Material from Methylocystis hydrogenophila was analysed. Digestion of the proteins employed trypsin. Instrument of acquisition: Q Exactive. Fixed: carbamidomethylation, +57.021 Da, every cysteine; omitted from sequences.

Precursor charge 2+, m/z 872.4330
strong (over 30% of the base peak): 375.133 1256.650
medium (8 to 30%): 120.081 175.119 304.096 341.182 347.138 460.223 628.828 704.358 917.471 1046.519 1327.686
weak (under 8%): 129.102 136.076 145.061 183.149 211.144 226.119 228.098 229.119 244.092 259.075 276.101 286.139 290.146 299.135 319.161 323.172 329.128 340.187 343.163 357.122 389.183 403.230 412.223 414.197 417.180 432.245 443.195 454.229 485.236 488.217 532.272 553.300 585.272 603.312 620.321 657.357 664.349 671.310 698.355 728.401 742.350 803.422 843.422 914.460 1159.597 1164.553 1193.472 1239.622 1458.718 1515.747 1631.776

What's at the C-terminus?
Arginine, symbol R.

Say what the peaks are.
175.119 y1, 290.146 y2, 403.230 y3, 532.272 y4, 603.312 y5, 704.358 y6, 803.422 y7, 917.471 y8, 1046.519 y9, 1159.597 y10, 1256.650 y11, 628.828 y11²⁺, 1327.686 y12, 664.349 y12²⁺, 1458.718 y13, 1515.747 y14, 229.119 b2, 286.139 b3, 417.180 b4, 488.217 b5, 585.272 b6, 698.355 b7, 1239.622 y11-NH3, 620.321 y11-NH3²⁺, 389.183 a4, 460.223 a5, 183.149 internal PI-CO, 211.144 internal PI, 244.092 internal EN, 304.096 internal DGM, 340.187 internal PIE, 343.163 internal ENV, 375.133 internal DGMA, 454.229 internal PIEN, 553.300 internal PIENV

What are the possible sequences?
IDGMAPIENVTAEIDR (99%)

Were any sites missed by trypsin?
No missed cleavages.

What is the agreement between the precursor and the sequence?
We calculate m/z 872.4327, so the error is +0.3 ppm.

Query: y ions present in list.
y1, y2, y3, y4, y5, y6, y7, y8, y9, y10, y11, y12, y13 and y14.

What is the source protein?
Adenylate kinase (adk, A0ABX6EIL0, Methylocystis rosea), residues 174 to 189.